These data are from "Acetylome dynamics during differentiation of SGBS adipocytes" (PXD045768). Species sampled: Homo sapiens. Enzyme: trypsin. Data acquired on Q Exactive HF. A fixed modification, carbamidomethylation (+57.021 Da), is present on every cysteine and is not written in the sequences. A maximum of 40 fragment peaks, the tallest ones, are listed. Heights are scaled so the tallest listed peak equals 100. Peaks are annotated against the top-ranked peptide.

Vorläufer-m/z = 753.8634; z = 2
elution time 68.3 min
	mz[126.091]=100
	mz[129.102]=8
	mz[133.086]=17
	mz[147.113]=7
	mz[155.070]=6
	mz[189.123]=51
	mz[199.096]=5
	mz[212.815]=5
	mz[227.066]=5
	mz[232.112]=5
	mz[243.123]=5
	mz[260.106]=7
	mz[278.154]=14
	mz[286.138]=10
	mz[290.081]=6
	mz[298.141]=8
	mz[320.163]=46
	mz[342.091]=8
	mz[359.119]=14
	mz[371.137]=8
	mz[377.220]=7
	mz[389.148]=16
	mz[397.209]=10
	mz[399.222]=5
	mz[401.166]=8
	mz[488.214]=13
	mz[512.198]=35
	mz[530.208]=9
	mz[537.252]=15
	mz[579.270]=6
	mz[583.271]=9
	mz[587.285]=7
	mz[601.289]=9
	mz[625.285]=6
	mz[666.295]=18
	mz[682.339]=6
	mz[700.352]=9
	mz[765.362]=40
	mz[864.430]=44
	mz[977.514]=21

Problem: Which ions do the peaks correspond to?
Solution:
ion	m/z
y1 +K	147.113
y2 +M	278.154
y3 +V	377.220
y4 +C	537.252
y5 +E	666.295
y6 +V	765.362
y7 +V	864.430
y8 +L	977.514
b4	530.208
y1-H2O	129.102
b2-H2O	227.066
b3-H2O	342.091
b4-H2O	512.198
b5-H2O	625.285
int(VEC-H2O)	371.137
int(VEC)	389.148
int(DK[Acetyl]L)	399.222
int(DDK[Acetyl])	401.166
int(VVEC)	488.214
immonium K(ac)-NH3	126.091

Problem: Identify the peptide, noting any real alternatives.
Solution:
* EDDK[Acetyl]LVVECVMK (very high)

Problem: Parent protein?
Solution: Fatty acid-binding protein, adipocyte (FABP4, P15090), residues 110 to 121.